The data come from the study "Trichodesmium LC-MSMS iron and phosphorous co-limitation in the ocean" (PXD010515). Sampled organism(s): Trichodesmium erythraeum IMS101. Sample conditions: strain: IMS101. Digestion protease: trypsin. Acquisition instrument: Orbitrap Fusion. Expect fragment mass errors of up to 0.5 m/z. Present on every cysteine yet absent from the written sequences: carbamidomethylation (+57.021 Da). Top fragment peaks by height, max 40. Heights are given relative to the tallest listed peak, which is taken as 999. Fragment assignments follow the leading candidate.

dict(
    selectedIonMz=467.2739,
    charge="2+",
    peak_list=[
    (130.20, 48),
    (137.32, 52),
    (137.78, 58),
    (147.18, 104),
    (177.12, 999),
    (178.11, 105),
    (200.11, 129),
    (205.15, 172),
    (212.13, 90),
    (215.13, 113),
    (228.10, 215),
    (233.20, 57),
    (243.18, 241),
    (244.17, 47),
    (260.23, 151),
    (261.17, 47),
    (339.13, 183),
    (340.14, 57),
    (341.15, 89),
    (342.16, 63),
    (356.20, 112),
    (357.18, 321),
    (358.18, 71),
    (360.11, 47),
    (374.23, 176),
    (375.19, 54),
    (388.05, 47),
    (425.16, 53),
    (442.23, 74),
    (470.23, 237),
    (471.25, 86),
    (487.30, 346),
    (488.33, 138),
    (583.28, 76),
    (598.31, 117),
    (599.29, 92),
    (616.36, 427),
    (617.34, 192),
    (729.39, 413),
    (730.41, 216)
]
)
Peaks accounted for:
y1	147.18
y2	260.23
y3	374.23
y4	487.30
y5	616.36
y6	729.39
b2	205.15
y1-NH3	130.20
y2-NH3	243.18
y3-H2O	356.20
y3-NH3	357.18
y5-H2O	598.31
a2	177.12
y3-NH3 isotope	358.18
y3 isotope	375.19
y4 isotope	488.33
y5 isotope	617.34
y6 isotope	730.41
Candidates:
  GFLELNIK - 99%
Matched intensity: 68% | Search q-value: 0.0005 | Source protein: glutamate synthase (ferredoxin) (Tery_0466, Q119A1) | Location: 796-803 | Neutral mass: 932.533 Da